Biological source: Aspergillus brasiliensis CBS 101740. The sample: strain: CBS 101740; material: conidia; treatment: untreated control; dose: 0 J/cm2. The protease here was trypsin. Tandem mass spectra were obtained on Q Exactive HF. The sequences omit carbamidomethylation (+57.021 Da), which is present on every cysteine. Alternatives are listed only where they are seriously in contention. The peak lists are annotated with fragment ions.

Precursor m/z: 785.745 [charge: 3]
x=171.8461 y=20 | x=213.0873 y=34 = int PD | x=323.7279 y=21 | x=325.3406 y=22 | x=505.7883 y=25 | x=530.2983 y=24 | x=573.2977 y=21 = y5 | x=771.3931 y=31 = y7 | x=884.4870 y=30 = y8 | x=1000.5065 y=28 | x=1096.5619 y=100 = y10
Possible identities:
  IGGEGALSAEFKVPDLPTPTEAR, probability 0.60
Measured neutral mass: 2354.213 Da